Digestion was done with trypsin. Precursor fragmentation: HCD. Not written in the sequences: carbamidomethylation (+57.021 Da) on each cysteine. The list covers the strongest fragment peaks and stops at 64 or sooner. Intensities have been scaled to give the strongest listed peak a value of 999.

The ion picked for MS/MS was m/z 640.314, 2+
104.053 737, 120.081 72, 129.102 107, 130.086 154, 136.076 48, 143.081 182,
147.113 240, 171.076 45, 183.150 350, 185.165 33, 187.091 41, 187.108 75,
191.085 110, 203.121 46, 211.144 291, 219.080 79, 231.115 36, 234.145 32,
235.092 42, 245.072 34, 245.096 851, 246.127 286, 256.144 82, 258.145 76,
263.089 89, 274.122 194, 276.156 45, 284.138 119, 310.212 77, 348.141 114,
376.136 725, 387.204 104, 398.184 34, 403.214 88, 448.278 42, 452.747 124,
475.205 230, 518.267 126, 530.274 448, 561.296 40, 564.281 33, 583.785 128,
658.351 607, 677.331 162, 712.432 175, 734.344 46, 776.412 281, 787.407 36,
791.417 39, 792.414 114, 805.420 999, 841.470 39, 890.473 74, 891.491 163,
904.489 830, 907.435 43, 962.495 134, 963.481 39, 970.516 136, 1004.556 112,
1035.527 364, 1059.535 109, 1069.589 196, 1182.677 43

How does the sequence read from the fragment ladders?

The 2+ precursor ion, m/z 640.314, has neutral mass 1278.613 Da.

y ladder as read from the C-terminus, with water plus a proton (19.018) as the base:
y1 147.113: +128.095 = K
y2 276.156: +129.043 = E
y4 561.296: +285.140 = tentatively E + R, or V + W, order unknown
y5 658.351: +97.055 = P
y6 805.420: +147.069 = F
y7 904.489: +99.069 = V
y8 1035.527: +131.038 = M
Step from the final y ion to the whole peptide (MH+): 244.09 = tentatively M(+15.99) + P, order unknown

b series | from N-terminus | start H+ (1.007):
b2 245.096: +244.089 = tentatively D + E, or M(+15.99) + P, order unknown
b3 376.136: +131.040 = M
b4 475.205: +99.069 = V

So far the sequence reads [244.089 Da]MVFP[285.140 Da]EK, with masses in place of the unread parts.

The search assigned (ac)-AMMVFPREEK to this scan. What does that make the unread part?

244.089 = (ac)-AM (calculated 244.088)
285.140 = RE (calculated 285.144)
Its calculated mass is 1278.610 Da, and the precursor gives 1278.613.

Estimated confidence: 0.99
Fragment ions: 147.113 y1, 276.156 y2, 561.296 y4, 658.351 y5, 805.420 y6, 403.214 y6++, 904.489 y7, 452.747 y7++, 1035.527 y8, 518.267 y8++, 583.785 y9++, 245.096 b2, 376.136 b3, 475.205 b4, 129.102 y1-H2O, 130.086 y1-NH3, 258.145 y2-H2O, 787.407 y6-H2O, 348.141 a3, 203.121 int(MV-CO), 231.115 int(MV), 235.092 int(MM-CO), 263.089 int(MM), 530.274 int(FPRE), 104.053 M immonium, 120.081 F immonium